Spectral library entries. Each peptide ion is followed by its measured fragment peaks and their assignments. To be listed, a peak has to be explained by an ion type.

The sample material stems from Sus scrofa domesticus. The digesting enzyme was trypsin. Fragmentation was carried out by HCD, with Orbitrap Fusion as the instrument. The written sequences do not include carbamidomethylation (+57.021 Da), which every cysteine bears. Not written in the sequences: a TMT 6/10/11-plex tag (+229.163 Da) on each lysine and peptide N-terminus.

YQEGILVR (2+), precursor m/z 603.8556
102.055/7 [E immonium] 136.076/16 [Y immonium] 158.092/15 [y1-17] 175.119/78 [y1]
230.170/100 [whole tag] 257.161/10 [y2-17] 365.239/18 [a1] 393.234/13 [b1]
521.293/10 [b2] 557.378/19 [y5] 622.342/7 [a3] 650.335/15 [b3]
707.357/40 [b4] 792.446/20 [a5] 814.478/13 [y7] 820.441/47 [b5]
933.524/27 [b6]
Est. probability: 0.99

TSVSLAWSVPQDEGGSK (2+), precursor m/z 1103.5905
230.170/67 [whole tag] 331.218/12 [b1] 376.275/21 [y1] 418.249/17 [b2]
463.307/7 [y2] 489.323/14 [a3] 517.318/24 [b3] 577.350/23 [y4]
586.339/8 [b4-18] 604.349/42 [b4] 689.439/12 [a5] 699.423/13 [b5-18]
706.392/28 [y5] 717.434/44 [b5] 788.470/56 [b6] 821.419/12 [y6]
974.548/22 [b7] 1043.572/15 [b8-18] 1046.529/100 [y8] 1061.580/30 [b8]
1095.077/11 [p-17^2] 1142.640/12 [b9-18] 1160.647/8 [b9] 1232.629/17 [y10]
Est. probability: 0.99